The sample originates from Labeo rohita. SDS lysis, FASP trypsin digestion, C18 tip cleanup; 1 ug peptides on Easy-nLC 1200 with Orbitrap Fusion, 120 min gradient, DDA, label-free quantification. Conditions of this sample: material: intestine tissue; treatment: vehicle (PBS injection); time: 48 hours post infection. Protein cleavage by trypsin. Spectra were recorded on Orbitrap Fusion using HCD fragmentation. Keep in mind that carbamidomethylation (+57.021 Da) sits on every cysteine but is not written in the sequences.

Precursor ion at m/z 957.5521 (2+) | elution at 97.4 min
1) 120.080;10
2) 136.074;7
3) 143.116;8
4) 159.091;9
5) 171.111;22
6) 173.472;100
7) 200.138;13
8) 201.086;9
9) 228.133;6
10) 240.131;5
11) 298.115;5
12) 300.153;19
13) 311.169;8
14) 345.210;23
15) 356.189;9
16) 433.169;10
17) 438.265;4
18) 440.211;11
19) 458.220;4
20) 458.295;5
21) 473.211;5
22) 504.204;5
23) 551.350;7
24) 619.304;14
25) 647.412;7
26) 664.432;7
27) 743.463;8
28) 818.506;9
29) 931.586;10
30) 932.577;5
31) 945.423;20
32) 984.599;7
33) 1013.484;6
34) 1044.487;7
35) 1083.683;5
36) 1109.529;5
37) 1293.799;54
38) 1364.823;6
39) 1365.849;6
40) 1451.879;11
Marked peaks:
345.21 y3
458.30 y4
743.46 y7
984.60 y9
1083.68 y10
1293.80 y12
647.41 y12^2+
1364.82 y13
1451.88 y14
171.11 b2
300.15 b3
143.12 a2
438.27 internal PLVQ
551.35 internal PLVQI
664.43 internal PLVQIL
136.07 Imm-Y
Candidates, best first: {"VAEYSAPLVQILATIPTK": "99%"}
Modifications: none
Formula: C89H148N20O26
Precursor mass error: +1.2 ppm
Bonds covered: 10 of 17
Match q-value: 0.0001
Source protein: Uncharacterized protein (ROHU_016248, A0A498NKK7)
Protein positions: 1500-1517
Neutral mass: 1913.090 Da
Further peaks fit a co-eluting peptide: NIQVDESNILTWQGLIVPDNPPYDK, charge 3, m/z 956.82; its peaks: b2 228.13, b3 356.19, y5 619.30, y8 945.42, b9 1013.48, y9 1044.49